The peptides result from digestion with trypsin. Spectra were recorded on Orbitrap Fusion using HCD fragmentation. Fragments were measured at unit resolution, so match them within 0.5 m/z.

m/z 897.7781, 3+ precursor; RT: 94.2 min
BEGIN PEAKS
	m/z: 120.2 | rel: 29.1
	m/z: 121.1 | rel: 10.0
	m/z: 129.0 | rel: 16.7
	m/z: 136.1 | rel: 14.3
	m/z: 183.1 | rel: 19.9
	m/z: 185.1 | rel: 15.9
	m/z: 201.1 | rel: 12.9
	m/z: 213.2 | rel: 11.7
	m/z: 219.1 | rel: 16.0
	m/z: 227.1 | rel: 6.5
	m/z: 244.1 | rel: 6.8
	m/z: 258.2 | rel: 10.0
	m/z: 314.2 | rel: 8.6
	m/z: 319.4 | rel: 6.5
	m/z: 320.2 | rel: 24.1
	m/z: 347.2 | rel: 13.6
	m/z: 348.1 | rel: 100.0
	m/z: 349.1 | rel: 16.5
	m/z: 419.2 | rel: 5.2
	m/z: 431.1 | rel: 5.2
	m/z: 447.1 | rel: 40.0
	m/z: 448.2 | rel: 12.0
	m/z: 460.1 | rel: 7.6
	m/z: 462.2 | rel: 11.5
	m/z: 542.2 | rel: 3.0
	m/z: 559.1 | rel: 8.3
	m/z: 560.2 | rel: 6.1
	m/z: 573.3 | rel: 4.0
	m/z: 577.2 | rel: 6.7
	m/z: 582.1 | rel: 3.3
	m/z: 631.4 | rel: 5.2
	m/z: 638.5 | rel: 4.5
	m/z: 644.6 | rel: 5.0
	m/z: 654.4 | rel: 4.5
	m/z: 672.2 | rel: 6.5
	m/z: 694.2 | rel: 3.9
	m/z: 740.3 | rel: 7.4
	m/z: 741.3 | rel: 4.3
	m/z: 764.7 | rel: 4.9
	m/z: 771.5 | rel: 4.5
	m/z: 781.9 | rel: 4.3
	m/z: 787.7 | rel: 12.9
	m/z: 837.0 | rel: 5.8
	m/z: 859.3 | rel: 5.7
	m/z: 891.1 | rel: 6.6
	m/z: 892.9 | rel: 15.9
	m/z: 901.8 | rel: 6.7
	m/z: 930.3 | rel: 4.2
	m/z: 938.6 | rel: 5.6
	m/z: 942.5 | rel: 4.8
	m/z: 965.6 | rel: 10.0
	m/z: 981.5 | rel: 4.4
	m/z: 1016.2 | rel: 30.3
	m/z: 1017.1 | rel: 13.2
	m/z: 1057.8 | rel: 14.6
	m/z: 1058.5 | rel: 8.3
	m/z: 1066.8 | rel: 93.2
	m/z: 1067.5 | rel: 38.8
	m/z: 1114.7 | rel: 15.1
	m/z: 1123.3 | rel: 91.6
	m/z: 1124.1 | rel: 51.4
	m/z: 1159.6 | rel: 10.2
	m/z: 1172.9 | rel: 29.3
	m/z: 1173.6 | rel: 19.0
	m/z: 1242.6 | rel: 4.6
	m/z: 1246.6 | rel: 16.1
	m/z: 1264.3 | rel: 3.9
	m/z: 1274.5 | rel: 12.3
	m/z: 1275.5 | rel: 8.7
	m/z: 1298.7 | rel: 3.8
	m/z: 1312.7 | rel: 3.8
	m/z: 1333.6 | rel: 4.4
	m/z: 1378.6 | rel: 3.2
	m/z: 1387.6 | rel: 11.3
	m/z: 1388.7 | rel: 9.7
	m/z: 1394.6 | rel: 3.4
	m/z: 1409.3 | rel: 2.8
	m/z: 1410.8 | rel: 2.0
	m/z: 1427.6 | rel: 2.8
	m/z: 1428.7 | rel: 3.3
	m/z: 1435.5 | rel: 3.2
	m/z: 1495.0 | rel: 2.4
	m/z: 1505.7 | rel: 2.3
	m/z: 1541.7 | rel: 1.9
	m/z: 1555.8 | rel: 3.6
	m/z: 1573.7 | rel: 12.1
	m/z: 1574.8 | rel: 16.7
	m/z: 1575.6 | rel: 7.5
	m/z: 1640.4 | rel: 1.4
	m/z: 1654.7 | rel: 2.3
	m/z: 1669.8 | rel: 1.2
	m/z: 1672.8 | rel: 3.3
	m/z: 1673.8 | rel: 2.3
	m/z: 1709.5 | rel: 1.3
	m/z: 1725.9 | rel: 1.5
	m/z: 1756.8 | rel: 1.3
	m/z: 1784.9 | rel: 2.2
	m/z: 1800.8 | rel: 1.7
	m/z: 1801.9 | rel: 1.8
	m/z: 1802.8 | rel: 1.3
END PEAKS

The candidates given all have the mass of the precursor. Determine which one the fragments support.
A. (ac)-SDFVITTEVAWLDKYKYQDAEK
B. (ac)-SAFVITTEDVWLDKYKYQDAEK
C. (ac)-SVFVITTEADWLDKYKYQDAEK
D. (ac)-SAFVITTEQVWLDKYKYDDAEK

Selected: D, (ac)-SAFVITTEQVWLDKYKYDDAEK. b and y ions matched: 5 for A, 15 for B, 4 for C and 25 for D.

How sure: 0.99
Labelled peaks:
120.2	Imm-F
129.0	y1-H2O
136.1	Imm-Y
183.1	b2-H2O
201.1	b2
258.2	y2-H2O
320.2	a3
347.2	y3
348.1	b3
419.2	a4
447.1	b4
448.2	b4 isotope
462.2	y4
542.2	b5-H2O
559.1	y5-H2O
577.2	y5
694.2	y11++
740.3	y6
741.3	y6 isotope
787.7	y12++
837.0	y13++
965.6	y15++
1016.2	y16++
1058.5	b17++
1066.8	y17++
1123.3	y18++
1159.6	y9
1173.6	b19++
1246.6	y20++
1274.5	y10
1275.5	y10 isotope
1387.6	y11
1388.7	y11 isotope
1555.8	y12-H2O
1573.7	y12
1672.8	y13
1673.8	y13 isotope
1800.8	y14
1801.9	y14 isotope